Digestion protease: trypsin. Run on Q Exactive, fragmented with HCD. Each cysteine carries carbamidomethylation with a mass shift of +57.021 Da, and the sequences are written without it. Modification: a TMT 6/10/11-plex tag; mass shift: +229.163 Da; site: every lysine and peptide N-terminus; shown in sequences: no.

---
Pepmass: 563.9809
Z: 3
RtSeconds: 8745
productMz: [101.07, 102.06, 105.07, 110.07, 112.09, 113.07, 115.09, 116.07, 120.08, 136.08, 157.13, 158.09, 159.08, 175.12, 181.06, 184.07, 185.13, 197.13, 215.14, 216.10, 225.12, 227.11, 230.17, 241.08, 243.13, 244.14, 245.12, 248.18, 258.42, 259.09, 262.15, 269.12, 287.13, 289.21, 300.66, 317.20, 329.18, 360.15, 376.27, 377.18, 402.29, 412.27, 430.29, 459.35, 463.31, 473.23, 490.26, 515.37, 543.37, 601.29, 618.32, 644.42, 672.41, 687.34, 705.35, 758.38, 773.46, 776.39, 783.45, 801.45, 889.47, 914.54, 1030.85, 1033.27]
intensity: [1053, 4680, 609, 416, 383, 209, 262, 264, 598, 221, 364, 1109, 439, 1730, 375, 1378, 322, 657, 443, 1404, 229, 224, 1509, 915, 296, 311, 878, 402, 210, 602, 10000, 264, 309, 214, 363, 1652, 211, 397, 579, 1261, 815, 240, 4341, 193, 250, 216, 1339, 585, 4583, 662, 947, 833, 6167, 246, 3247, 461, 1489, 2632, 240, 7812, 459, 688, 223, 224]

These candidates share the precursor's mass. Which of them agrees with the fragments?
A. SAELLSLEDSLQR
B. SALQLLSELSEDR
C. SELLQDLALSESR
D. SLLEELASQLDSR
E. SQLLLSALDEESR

D
b and y ions with a match: 3 for A, 2 for B, 4 for C, 14 for D and 3 for E.

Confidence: 0.99
Assignments:
y(2)	262.15
b(5)	801.45
b(4)	672.41
E immonium	102.06
b(3)	543.37
b(2)	430.29
y(6)	705.35
y(7)	776.39
y(1)	175.12
b(1)	317.20
cleaved tag	230.17
a(5)	773.46
internal SQ	216.10
y(4)	490.26
y(3)	377.18
y(1)-NH3	158.09
Q immonium	101.07
y(5)	618.32
internal EE-H2O	241.08
y(2)-NH3	245.12
a(4)	644.42
a(2)	402.29
b(6)	914.54
y(5)-NH3	601.29
internal EE	259.09
a(3)	515.37
y(7)-H2O	758.38
y(8)	889.47
internal LE-CO	215.14
internal AS	159.08
y(3)-NH3	360.15
R-NH3 immonium	112.09
internal LA-CO	157.13
y(5)-H2O^2	300.66
internal LA	185.13
y(2)-H2O	244.14
internal ASQ	287.13
internal LE	243.13
internal ASQ-H2O	269.12
y(6)-H2O	687.34
b(5)-H2O	783.45
b(2)-H2O	412.27
internal LE-H2O	225.12
y(4)-NH3	473.23
a(1)	289.21
internal SQL	329.18